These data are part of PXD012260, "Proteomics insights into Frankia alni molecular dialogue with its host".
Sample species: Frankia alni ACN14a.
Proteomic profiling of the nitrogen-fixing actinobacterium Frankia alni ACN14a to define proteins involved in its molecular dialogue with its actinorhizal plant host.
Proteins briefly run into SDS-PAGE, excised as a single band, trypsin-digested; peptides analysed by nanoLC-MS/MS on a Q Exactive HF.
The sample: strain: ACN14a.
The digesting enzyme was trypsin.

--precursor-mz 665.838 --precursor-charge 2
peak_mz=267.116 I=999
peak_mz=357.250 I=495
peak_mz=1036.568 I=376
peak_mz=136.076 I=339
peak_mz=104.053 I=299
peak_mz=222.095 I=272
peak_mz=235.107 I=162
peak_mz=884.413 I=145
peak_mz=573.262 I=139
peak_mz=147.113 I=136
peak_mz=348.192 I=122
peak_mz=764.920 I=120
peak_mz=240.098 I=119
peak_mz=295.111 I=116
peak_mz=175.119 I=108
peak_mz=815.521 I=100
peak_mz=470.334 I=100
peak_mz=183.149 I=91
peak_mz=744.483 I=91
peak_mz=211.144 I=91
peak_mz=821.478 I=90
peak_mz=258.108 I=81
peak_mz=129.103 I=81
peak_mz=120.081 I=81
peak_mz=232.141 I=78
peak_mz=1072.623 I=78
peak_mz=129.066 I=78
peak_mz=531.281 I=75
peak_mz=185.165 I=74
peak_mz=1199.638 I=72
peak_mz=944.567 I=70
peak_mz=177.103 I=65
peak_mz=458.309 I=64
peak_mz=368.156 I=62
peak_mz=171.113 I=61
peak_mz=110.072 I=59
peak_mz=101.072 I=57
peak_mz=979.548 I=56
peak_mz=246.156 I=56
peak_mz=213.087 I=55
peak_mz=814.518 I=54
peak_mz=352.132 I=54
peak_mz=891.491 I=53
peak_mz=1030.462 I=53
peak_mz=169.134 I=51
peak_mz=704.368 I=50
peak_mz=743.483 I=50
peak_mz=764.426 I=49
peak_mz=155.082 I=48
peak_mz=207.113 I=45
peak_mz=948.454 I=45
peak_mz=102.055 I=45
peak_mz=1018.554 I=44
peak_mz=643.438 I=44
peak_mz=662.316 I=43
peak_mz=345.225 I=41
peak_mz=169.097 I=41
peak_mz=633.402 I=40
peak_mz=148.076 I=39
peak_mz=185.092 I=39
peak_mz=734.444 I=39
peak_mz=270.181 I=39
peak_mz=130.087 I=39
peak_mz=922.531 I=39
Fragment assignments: {"a2": 267.116, "y3": 357.250, "y10": 1036.568, "immonium Y": 136.076, "immonium M": 104.053, "y1": 147.113, "b2": 295.111, "y4": 470.334, "internal LP-28": 183.149, "internal LP": 211.144, "y7": 821.478, "y1-18": 129.103, "y11": 1199.638, "y9": 979.548, "b3": 352.132, "y10-18": 1018.554, "y5": 633.402, "y6": 734.444, "y1-17": 130.087, "y8": 922.531}
Candidate: MYGGTSTYLPIK 99%
Explained intensity: 52% | Cleavages seen: 10 of 11 | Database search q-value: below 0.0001 | Source protein: Protein translocase subunit SecY (secY, Q0RRQ1) | Protein positions: 254-265
Apparently also in the isolation window: EQQEATAILLGR, charge 2, m/z 664.86; its peaks: y1 175.119, y2 232.141, b2 258.108, y3 345.225, y4 458.309, y7 743.483, y8 814.518